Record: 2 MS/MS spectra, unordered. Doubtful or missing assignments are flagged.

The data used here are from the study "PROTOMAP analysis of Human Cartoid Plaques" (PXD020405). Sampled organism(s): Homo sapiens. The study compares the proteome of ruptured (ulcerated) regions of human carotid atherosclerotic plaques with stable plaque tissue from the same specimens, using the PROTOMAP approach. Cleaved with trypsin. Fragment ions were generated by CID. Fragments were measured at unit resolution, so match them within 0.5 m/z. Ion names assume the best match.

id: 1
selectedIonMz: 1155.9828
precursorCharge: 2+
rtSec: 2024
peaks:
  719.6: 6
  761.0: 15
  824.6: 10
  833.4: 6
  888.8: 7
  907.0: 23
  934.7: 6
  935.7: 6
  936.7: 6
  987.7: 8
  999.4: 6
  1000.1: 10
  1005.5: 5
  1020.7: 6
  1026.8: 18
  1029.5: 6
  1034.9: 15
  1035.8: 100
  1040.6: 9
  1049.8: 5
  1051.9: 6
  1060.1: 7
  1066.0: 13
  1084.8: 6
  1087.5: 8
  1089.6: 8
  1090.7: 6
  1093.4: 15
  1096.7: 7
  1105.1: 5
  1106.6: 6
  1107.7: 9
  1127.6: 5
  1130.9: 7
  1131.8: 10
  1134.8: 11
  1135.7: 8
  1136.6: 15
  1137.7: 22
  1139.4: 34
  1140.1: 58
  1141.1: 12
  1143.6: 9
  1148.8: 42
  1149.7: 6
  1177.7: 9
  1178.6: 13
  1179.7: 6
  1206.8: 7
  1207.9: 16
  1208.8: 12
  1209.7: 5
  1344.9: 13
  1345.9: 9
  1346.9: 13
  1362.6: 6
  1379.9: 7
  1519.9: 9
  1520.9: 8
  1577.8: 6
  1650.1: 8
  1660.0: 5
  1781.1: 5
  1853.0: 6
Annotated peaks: no assignments
Assignment: no peptide assigned

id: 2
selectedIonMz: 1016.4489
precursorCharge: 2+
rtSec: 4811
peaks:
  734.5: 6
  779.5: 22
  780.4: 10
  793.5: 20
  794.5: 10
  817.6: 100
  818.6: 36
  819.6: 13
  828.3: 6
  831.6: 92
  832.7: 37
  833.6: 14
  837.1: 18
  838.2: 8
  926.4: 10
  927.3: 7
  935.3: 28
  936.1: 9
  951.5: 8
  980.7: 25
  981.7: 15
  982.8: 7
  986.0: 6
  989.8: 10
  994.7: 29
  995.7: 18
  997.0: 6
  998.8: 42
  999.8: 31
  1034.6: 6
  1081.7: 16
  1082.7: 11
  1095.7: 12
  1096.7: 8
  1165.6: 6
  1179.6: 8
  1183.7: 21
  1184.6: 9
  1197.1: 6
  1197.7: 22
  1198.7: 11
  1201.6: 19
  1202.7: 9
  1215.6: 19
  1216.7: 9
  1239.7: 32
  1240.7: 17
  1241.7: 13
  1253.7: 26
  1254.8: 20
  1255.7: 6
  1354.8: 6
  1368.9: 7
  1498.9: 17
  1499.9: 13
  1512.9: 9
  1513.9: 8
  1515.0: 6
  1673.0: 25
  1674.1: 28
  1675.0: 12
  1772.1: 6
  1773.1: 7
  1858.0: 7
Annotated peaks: 734.5 [y_6]; 779.5 [b_7]; 780.4 [b_7 iso1]; 831.6 [y_7]; 832.7 [y_7 iso1]; 837.1 [y_15++]; 935.3 [y_17++]; 994.7 [y_8]; 995.7 [y_8 iso1]; 1095.7 [y_9]; 1096.7 [y_9 iso1]; 1183.7 [b_11-H2O]; 1184.6 [b_11-H2O iso1]; 1201.6 [b_11]; 1202.7 [b_11 iso1]; 1253.7 [y_11]; 1254.8 [y_11 iso1]; 1368.9 [y_12]; 1512.9 [y_14]; 1513.9 [y_14 iso1]; 1772.1 [y_16]; 1773.1 [y_16 iso1]; 1858.0 [b_17]
Assignment: YPVC(+57.02)GSDGTTYPSGC(+71.04)QLR, probability 65%